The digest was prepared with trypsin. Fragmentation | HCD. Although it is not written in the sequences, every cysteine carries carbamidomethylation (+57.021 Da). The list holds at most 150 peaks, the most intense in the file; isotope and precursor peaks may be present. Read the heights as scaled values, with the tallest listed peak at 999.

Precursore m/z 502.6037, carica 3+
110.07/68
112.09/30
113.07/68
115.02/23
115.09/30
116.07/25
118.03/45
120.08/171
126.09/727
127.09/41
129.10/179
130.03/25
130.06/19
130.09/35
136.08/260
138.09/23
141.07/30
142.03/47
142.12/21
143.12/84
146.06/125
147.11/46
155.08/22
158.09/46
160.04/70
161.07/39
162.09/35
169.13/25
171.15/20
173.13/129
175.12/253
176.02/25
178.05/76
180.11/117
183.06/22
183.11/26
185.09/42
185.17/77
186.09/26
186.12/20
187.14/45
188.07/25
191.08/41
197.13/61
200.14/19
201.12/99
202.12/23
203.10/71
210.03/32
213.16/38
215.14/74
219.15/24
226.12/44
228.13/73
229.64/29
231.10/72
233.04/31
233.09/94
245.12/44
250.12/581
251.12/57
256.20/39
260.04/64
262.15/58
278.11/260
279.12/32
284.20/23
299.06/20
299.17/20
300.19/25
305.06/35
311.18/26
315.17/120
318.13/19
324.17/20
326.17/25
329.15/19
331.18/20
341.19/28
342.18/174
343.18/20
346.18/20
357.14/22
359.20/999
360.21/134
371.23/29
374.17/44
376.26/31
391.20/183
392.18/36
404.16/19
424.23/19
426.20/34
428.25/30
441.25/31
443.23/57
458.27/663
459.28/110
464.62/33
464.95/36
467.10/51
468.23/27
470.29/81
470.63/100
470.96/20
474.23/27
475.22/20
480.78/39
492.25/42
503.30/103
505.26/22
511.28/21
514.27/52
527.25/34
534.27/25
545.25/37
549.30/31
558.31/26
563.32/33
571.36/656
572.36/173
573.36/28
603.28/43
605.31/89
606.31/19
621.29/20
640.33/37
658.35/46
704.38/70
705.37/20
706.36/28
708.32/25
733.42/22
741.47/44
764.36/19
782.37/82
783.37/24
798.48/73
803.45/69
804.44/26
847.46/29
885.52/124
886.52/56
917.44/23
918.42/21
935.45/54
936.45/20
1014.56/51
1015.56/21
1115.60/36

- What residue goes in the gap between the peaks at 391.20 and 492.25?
  The step is 101.05; threonine (T) has residue mass 101.05 and matches it.

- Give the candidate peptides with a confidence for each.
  {"NYITESGK(ac)IVPSR": 0.90}

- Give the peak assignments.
  y1 175.12
y2 262.15
y3 359.20
y3^2 180.11
y4 458.27
y4^2 229.64
y5 571.36
y6 741.47
y6^2 371.23
y7 798.48
y8 885.52
y9 1014.56
y10 1115.60
y10^2 558.31
b2 278.11
b3 391.20
b4 492.25
b5 621.29
b6 708.32
b8 935.45
b8^2 468.23
y1-17 158.09
y2-17 245.12
y3-18 341.19
y3-17 342.18
y4-17 441.25
y10-18^2 549.30
b3-17 374.17
b4-18 474.23
b4-17 475.22
b5-18 603.28
b8-18 917.44
b8-17 918.42
a2 250.12
int. VP-28 169.13
int. PS 185.09
int. IV-28 185.17
int. IT-28 187.14
int. VP 197.13
int. GK(ac)-28 200.14
int. TE-28 203.10
int. IV 213.16
int. IT 215.14
int. GK(ac) 228.13
int. TE 231.10
int. K(ac)I-28 256.20
int. K(ac)I 284.20
int. SGK(ac) 315.17
int. TES 318.13
int. SGK(ac)I 428.25
imm. R-17 112.09
imm. K(ac)-17 126.09
imm. Y 136.08
imm. K(ac) 143.12
imm. K(ac)-17 iso1 127.09
a2 iso1 251.12
b2 iso1 279.12
y3-17 iso1 343.18
y3 iso1 360.21
y4 iso1 459.28
y5 iso1 572.36
y5 iso2 573.36
y8 iso1 886.52
b8 iso1 936.45
y9 iso1 1015.56

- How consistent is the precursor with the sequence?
  m/z calculated: 502.6035. Resulting error: +0.5 ppm.

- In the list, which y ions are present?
  y1, y2, y3, y4, y5, y6, y7, y8, y9 and y10.

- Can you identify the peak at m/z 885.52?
  Peak at m/z 885.52, assigned y8: the last 8 residues (SGKIVPSR), charge 1+.

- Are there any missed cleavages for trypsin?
  No.